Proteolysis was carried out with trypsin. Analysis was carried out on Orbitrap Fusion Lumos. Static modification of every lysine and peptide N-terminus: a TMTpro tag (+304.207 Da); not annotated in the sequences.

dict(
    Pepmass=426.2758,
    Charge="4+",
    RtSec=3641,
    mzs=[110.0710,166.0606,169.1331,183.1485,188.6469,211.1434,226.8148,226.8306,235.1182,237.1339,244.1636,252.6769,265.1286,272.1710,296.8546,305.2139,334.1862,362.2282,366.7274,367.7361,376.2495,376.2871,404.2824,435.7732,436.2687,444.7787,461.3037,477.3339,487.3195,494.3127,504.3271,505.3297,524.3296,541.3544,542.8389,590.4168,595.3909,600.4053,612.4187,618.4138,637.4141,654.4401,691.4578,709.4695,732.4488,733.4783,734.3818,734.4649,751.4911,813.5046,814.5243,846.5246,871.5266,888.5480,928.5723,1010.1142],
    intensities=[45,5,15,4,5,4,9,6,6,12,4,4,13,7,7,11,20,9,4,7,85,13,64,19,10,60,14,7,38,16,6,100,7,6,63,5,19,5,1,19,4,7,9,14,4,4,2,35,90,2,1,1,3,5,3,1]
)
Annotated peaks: immonium H = 110.0710, int IP-CO = 183.1485, int IP = 211.1434, int HP = 235.1182, int VH = 237.1339, y2 = 272.1710, y7 3+ = 296.8546, cleaved tag = 305.2139, int PVH = 334.1862, y9 3+ = 362.2282, y6-NH3 2+ = 367.7361, y6 2+ = 376.2495, a1 = 376.2871, b1 = 404.2824, y7-NH3 2+ = 436.2687, y7 2+ = 444.7787, a2 = 477.3339, b2-H2O = 487.3195, y8 2+ = 494.3127, b2 = 505.3297, y4-NH3 = 524.3296, y4 = 541.3544, y9 2+ = 542.8389, a3 = 590.4168, b3-H2O = 600.4053, b3 = 618.4138, y5-NH3 = 637.4141, y5 = 654.4401, y6-NH3 = 734.4649, y6 = 751.4911, y7-NH3 = 871.5266, y7 = 888.5480
Putative peptide: VTIPVHPIIRPR
Estimated confidence: 99%
Alternatives: -
Chemical formula: C73[13C]7H137N21[15N]2O17
Calculated mass: 1701.0738 Da
Precursor error: +0.2 ppm
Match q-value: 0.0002